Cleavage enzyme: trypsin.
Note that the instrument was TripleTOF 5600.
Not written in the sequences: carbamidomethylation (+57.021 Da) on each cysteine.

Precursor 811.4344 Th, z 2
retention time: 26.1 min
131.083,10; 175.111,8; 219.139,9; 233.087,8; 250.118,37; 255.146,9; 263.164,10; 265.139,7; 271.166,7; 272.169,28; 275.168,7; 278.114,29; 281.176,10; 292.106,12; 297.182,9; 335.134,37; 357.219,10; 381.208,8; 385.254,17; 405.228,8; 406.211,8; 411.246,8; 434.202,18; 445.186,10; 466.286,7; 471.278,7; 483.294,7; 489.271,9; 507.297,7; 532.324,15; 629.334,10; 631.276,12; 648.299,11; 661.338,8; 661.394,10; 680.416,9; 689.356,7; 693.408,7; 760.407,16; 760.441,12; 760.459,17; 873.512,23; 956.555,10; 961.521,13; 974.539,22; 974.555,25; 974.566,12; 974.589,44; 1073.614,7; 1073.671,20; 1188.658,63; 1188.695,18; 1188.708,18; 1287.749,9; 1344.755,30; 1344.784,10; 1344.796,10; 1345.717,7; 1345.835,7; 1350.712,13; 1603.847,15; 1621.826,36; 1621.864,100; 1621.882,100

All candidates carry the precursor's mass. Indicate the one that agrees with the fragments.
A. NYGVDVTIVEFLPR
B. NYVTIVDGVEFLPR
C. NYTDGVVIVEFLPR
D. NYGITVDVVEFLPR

Answer: A
Count the b and y ions that match: 14 for A, 7 for B, 8 for C and 11 for D.

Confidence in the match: very strong, 99%
Marked peaks: a2 250.12 | y2-NH3 255.15 | y2 272.17 | b2 278.11 | b3 335.13 | y3 385.25 | a4 406.21 | b4 434.20 | internal IVEF 489.27 | y4 532.32 | b6-NH3 631.28 | b6 648.30 | y6 760.44 | y7 873.51 | y8-H2O 956.56 | y8 974.57 | y10 1188.66 | y11 1287.75 | y12 1344.76 | b12 1350.71 | precursor 1621.86